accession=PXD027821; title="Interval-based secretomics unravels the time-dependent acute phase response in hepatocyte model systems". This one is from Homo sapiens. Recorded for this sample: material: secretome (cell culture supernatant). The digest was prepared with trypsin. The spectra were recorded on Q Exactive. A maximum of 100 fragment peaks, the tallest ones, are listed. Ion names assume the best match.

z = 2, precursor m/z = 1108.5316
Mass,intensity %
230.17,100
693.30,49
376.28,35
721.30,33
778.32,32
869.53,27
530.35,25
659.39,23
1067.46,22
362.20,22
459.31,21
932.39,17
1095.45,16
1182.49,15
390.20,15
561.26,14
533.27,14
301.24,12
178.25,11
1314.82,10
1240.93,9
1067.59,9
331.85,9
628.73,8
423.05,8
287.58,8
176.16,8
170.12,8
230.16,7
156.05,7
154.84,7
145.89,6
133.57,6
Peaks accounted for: 230.17 = intact tag | 693.30 = a4 | 376.28 = y1 | 721.30 = b4 | 778.32 = b5 | 869.53 = y6-CH4SO | 530.35 = y3-CH4SO | 659.39 = y4-CH4SO | 1067.46 = a8 | 362.20 = a1 | 459.31 = y2-CH4SO | 932.39 = b7 | 1095.45 = b8 | 1182.49 = b9 | 390.20 = b1 | 561.26 = b3 | 533.27 = a3
Candidate: [TMT6plex]-C[Carbamidomethyl]GNC[Carbamidomethyl]GPGYSTPLEAM[Oxidation]K[TMT6plex]
Confidence in the match: firm, 99%
Elemental formula: C87[13C]8H152N22[15N]2O30S3
Mass error: +0.4 ppm
Backbone bonds with an ion: 8 of 15
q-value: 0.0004
Protein's organism: Homo sapiens